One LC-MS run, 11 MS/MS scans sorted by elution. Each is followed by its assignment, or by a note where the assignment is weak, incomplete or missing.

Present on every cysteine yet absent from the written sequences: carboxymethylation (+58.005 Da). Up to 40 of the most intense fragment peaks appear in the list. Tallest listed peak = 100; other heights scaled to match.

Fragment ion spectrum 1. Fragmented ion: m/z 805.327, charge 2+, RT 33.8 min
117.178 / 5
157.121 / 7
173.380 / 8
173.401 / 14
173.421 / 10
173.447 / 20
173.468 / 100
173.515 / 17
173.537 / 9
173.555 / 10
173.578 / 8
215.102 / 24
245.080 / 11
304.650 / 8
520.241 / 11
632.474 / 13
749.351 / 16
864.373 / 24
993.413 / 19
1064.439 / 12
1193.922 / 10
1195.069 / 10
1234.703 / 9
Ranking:
1. VDEDSAEDTQSNDGK (probable)
Modified residues: none | Elemental formula: C61H96N18O33 | Bonds covered: 6 of 14
Matched peaks:
215.10 → b2
520.24 → y5
749.35 → y7
864.37 → y8
993.41 → y9
1064.44 → y10

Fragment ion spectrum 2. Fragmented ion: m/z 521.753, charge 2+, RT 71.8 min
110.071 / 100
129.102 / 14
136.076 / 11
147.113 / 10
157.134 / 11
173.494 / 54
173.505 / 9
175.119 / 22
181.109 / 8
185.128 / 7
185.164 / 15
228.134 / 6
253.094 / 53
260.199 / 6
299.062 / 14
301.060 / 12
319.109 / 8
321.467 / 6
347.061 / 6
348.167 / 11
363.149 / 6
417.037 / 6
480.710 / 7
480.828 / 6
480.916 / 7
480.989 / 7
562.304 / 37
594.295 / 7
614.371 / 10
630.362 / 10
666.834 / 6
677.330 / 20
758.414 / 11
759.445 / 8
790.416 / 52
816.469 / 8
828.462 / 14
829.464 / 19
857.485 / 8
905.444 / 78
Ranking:
1. HDLDLICR (secure)
Modified residues: only the fixed ones | Elemental formula: C43H71N13O15S | Bonds covered: 6 of 7
Matched peaks:
110.07 → Imm-H
175.12 → y1
253.09 → b2
319.11 → y2-NH3
348.17 → b3-H2O
562.30 → y4
594.30 → b5
677.33 → y5
790.42 → y6
905.44 → y7

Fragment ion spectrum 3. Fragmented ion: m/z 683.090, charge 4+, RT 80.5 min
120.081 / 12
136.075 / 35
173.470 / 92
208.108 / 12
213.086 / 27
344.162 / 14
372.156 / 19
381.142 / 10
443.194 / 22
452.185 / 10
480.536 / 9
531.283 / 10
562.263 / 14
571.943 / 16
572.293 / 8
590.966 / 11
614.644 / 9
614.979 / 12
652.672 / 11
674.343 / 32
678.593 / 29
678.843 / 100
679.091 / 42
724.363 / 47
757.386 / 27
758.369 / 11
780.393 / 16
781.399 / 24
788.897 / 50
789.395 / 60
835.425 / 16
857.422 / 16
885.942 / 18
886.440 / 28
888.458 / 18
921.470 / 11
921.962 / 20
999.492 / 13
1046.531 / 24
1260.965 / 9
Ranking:
1. QPYAVSELAGHQTSAESWGTGRAVAR (probable)
Modified residues: none | Elemental formula: C117H181N37O39 | Bonds covered: 8 of 25
Matched peaks:
136.08 → Imm-Y
208.11 → b2-H2O
372.16 → b3-NH3
443.19 → b4-NH3
571.94 → y16+++
590.97 → y17+++
614.64 → y18+++
614.98 → y18+++ iso1
674.34 → y13++
678.59 → precursor-H2O++++
678.84 → precursor-NH3++++
679.09 → precursor-NH3++++ iso1
724.36 → y21+++
757.39 → y22+++
780.39 → y15-NH3++
788.90 → y15++
789.40 → y15++ iso1
835.43 → y24+++
857.42 → y16++
885.94 → y17++
886.44 → y17++ iso1
888.46 → b8
921.47 → y18++
999.49 → b10-NH3

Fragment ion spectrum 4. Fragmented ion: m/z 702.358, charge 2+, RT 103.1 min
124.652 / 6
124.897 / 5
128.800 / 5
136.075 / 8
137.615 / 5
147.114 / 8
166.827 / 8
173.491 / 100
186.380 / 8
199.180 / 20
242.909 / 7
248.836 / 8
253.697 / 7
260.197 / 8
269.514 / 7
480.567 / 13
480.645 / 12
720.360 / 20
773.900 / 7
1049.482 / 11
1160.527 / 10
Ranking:
1. ILQDDVACDIIK (probable)
Modified residues: only the fixed ones | Elemental formula: C60H102N14O22S | Bonds covered: 4 of 11
Matched peaks:
147.11 → y1
199.18 → a2
260.20 → y2
720.36 → y6
1049.48 → y9
1160.53 → y10-NH3

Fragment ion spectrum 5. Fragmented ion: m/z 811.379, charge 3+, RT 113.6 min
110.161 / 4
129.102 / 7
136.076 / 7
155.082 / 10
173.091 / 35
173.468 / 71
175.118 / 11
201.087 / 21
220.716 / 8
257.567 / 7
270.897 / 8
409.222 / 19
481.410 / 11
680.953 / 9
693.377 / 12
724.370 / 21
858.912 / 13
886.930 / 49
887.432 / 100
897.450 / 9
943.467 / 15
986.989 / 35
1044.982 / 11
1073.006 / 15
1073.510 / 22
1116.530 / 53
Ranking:
1. AESGDSLGSEDRDLLYSIDAYR (probable)
Modified residues: none | Elemental formula: C102H158N28O41 | Bonds covered: 9 of 21
Matched peaks:
136.08 → Imm-Y
173.09 → a2
175.12 → y1
201.09 → b2
409.22 → y3
724.37 → y6
886.93 → y15++
887.43 → y7
943.47 → y16++
986.99 → y17++
1073.01 → y19++
1073.51 → y19++ iso1
1116.53 → y20++

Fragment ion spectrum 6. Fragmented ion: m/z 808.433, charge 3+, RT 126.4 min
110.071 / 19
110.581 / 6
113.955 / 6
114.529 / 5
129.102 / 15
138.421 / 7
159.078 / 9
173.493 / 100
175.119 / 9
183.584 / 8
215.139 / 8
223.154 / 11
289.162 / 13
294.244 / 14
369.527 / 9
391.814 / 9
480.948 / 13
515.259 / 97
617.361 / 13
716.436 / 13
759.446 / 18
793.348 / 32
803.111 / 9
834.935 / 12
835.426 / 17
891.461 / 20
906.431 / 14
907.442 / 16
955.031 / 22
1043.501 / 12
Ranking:
1. KGTELLLGVDALGLHIYDPENR (probable)
Modified residues: none | Elemental formula: C108H175N29O34 | Bonds covered: 8 of 21
Matched peaks:
110.07 → Imm-H
159.08 → int(GT)
175.12 → y1
289.16 → y2
515.26 → y4
759.45 → b15++
793.35 → y6
834.94 → y15++
891.46 → y16++
906.43 → y7
907.44 → y7 iso1
955.03 → b18++
1043.50 → y8

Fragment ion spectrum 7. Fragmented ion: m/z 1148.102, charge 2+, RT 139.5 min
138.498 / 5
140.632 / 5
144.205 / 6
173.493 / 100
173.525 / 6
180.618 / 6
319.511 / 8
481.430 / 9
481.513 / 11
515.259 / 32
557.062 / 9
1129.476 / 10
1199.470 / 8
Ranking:
1. GTELLLGVDALGLHIYDPENR (uncertain)
Matched peaks:
515.26 → y4

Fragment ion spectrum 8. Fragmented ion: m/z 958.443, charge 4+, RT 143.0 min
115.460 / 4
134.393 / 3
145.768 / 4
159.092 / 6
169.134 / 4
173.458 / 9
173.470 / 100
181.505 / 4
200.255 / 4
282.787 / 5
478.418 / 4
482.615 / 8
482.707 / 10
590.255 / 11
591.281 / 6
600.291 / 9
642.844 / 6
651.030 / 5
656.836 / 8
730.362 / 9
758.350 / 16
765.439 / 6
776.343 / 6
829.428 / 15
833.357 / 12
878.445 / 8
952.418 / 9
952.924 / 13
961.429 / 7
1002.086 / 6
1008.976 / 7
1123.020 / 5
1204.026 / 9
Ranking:
1. IM[+15.9949]RPTDVPDTGLLCDLLWSDPDKDVQGWGENDR (probable)
Modified residues: oxidation on M2 | Elemental formula: C164H252N44O58S2 | Bonds covered: 12 of 32
Matched peaks:
159.09 → Imm-W
590.26 → y5
591.28 → b11-H2O++
600.29 → b11++
656.84 → b12++
730.36 → b6
758.35 → y13++
776.34 → y6
829.43 → b7
833.36 → y7
952.42 → y16++
952.92 → y16++ iso1
961.43 → y8
1008.98 → y17++
1123.02 → y19++

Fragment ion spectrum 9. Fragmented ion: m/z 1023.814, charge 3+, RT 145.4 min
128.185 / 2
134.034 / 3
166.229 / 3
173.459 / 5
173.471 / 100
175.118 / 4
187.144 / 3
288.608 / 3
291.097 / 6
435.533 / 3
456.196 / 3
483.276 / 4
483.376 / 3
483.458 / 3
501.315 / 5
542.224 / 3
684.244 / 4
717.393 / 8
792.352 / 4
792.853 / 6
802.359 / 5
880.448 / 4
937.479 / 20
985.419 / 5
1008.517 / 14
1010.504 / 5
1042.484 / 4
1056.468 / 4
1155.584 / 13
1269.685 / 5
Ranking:
1. AEPPQCTSLAWSADGQTLFAGYTDNLVR (probable)
Modified residues: only the fixed ones | Elemental formula: C134H201N35O46S | Bonds covered: 9 of 27
Matched peaks:
175.12 → y1
501.32 → y4
717.39 → y6
880.45 → y7
937.48 → y8
985.42 → b9
1008.52 → y9
1056.47 → b10
1155.58 → y10

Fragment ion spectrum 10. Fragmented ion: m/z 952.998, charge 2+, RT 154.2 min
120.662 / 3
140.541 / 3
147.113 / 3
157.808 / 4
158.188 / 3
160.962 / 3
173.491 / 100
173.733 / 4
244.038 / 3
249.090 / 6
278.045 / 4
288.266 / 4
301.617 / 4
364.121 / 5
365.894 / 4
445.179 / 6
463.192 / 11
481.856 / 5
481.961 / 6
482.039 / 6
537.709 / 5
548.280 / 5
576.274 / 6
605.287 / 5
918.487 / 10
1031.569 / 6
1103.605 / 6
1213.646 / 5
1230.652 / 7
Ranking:
1. VDTM[+15.9949]IVQAISLLDDLDK (probable)
Modified residues: oxidation on M4 | Elemental formula: C82H141N19O30S | Bonds covered: 7 of 16
Matched peaks:
147.11 → y1
364.12 → int(DTM[+15.9949])
445.18 → b4-H2O
463.19 → b4
548.28 → a5
576.27 → b5
605.29 → y5
918.49 → y8
1031.57 → y9
1213.65 → y11-NH3
1230.65 → y11

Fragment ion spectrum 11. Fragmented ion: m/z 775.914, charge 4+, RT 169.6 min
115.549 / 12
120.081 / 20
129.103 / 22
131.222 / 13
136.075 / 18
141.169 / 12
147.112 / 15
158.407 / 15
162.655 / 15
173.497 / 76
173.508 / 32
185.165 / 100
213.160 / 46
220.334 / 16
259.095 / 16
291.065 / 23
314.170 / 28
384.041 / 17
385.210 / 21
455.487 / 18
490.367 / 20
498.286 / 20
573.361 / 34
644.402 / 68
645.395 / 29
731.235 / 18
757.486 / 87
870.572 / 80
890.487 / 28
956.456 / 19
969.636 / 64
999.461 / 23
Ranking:
1. VLCELADLQDKEVGDGTTSVVIIAAELLK (probable)
Modified residues: only the fixed ones | Elemental formula: C135H230N32O48S | Bonds covered: 7 of 28
Matched peaks:
129.10 → y1-H2O
147.11 → y1
185.17 → a2
213.16 → b2
291.07 → int(CE)
314.17 → int(ELA)
385.21 → int(IAAE)
573.36 → y5
644.40 → y6
757.49 → y7
870.57 → y8
969.64 → y9

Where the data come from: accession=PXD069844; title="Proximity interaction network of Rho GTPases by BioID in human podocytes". Species of origin: Homo sapiens. BioID proximity labelling in immortalized human podocytes with BirA-tagged RhoA, Rac1 and Cdc42 baits. Baits cover wild-type, nucleotide-free and constitutively active forms to map interactors of each nucleotide state. The protease here was trypsin. Recorded on Orbitrap Fusion.